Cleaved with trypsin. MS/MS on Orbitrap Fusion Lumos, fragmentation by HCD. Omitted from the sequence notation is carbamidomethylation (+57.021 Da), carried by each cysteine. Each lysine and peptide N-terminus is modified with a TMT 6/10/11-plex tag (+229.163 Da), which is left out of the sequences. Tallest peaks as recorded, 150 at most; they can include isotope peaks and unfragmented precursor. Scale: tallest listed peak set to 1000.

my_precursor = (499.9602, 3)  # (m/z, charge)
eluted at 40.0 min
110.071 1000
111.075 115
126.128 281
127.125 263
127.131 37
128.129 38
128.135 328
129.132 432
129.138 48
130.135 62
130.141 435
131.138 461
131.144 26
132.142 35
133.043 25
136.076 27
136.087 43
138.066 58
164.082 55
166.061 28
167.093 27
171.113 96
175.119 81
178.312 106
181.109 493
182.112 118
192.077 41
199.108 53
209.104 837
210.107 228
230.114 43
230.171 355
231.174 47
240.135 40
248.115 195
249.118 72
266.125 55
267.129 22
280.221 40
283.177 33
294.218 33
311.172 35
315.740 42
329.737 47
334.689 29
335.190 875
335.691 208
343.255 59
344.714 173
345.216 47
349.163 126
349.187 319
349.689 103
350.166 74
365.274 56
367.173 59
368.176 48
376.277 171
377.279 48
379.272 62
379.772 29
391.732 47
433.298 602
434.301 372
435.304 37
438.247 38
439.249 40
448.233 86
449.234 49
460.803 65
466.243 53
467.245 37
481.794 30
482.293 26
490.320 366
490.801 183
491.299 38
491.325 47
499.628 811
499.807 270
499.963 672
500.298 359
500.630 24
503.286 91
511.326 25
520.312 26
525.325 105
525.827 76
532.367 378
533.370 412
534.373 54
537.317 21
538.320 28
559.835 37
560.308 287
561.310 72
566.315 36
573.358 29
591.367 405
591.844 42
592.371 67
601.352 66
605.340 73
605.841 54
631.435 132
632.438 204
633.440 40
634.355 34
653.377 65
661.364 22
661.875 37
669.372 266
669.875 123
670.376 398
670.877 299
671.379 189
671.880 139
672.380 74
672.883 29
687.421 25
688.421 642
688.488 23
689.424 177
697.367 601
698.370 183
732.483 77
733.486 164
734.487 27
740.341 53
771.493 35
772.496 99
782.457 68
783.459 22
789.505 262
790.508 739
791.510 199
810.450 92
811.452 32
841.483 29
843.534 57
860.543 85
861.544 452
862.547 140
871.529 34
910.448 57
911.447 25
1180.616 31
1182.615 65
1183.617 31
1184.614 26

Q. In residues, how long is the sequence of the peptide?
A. 10 residues in total.

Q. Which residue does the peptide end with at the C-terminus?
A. Lysine, written K.

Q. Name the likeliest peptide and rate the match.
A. LCGHIPTGGK (near certain)

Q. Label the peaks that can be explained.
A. 110.071 Imm-H, 111.075 Imm-H isotope, 126.128 tag reporter, 127.125 tag reporter, 127.131 tag reporter, 128.129 tag reporter, 128.135 tag reporter, 129.132 tag reporter, 129.138 tag reporter, 130.135 tag reporter, 130.141 tag reporter, 131.138 tag reporter, 131.144 tag reporter, 132.142 tag reporter isotope, 133.043 Imm-C(cam), 230.171 tag ion, 231.174 tag ion isotope, 343.255 b1, 344.714 y5²⁺, 345.216 y5²⁺ isotope, 349.187 b4²⁺, 349.689 b4²⁺ isotope, 376.277 y1, 377.279 y1 isotope, 433.298 y2, 434.301 y2 isotope, 435.304 y2 2nd isotope, 490.320 y3, 491.325 y3 isotope, 499.963 p³⁺, 500.298 p³⁺ isotope, 500.630 p³⁺ 2nd isotope, 503.286 b2, 560.308 b3, 561.310 b3 isotope, 573.358 y4-H2O, 591.367 y4, 592.371 y4 isotope, 669.372 a4, 688.421 y5, 689.424 y5 isotope, 697.367 b4, 698.370 b4 isotope, 782.457 a5, 783.459 a5 isotope, 810.450 b5, 811.452 b5 isotope

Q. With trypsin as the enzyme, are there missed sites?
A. Zero missed sites.

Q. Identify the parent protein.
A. Polygalacturonase inhibitor 1 (PGIP1, Q9M5J9), residues 297 to 306; it is shared, with other genes numbering 4.

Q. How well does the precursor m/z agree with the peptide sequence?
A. theoretical_mz=499.9586; error=+3.2 ppm.